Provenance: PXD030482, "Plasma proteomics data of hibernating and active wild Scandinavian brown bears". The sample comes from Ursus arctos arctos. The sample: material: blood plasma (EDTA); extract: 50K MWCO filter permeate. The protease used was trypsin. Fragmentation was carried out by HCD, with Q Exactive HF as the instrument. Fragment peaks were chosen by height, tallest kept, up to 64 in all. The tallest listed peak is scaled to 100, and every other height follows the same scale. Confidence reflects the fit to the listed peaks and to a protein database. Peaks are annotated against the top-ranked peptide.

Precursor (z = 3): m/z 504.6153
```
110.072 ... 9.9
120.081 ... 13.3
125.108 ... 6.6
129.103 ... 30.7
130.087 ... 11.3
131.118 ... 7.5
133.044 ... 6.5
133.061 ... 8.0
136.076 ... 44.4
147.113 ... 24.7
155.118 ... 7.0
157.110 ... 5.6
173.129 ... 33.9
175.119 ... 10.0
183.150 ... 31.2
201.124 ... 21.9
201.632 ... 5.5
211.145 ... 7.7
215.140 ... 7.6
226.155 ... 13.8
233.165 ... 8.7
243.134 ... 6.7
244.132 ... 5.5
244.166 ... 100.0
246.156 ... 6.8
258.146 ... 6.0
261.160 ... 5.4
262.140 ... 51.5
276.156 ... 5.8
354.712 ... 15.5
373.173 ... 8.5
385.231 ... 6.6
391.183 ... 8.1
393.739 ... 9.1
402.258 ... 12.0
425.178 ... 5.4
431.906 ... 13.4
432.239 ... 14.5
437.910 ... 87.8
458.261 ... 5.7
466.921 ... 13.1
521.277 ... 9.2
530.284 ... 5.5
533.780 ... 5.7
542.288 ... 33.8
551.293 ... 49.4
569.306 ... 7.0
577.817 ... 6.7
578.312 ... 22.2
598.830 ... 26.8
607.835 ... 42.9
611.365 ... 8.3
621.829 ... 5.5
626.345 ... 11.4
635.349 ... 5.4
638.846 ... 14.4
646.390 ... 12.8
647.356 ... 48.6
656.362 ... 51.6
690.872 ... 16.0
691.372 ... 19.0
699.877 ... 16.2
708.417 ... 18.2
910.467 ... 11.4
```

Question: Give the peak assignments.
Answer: 175.119: y1+ | 246.156: y2+ | 402.258: y3+ | 201.632: y3++ | 393.739: y6++ | 458.261: y7++ | 551.293: y9++ | 607.835: y10++ | 656.362: y11++ | 437.910: y11+++ | 699.877: y12++ | 466.921: y12+++ | 201.124: b2+ | 157.110: y1-H2O+ | 385.231: y3-NH3+ | 542.288: y9-H2O++ | 598.830: y10-H2O++ | 647.356: y11-H2O++ | 690.872: y12-H2O++ | 173.129: a2+ | 691.372: y12-H2O++ iso1

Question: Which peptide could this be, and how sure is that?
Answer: LSPLGEELRDRAR
P(correct): 0.99